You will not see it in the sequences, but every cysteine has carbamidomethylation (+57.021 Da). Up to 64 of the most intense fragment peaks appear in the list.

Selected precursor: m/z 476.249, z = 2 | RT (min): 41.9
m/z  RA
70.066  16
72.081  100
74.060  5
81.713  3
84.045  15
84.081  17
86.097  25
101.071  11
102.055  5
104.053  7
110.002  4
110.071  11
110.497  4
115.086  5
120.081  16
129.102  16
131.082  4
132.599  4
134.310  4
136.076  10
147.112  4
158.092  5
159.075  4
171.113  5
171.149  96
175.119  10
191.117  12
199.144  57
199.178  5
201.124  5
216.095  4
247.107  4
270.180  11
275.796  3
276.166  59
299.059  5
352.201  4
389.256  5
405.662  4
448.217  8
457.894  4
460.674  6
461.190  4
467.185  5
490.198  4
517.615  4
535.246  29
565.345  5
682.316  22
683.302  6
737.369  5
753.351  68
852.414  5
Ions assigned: 72.081 V immonium, 74.060 T immonium, 120.081 F immonium, 158.092 y1-17, 171.113 int VA, 171.149 a2, 175.119 y1, 199.144 b2, 216.095 y4-17^2, 270.180 b3, 276.166 y2, 448.217 y4, 535.246 y5, 682.316 y6, 753.351 y7, 852.414 y8
Candidates, best first:
#1 VVAFSGDTR (confidence 99%)
Monoisotopic mass: 950.4821 Da | Matched intensity: 66% | Backbone bonds with an ion: 7 of 8 | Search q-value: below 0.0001

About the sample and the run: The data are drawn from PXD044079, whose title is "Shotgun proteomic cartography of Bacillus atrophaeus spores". The biological material was derived from Bacillus atrophaeus ATCC 9372. Enzymatic digestion was performed using trypsin. Run on Q Exactive HF.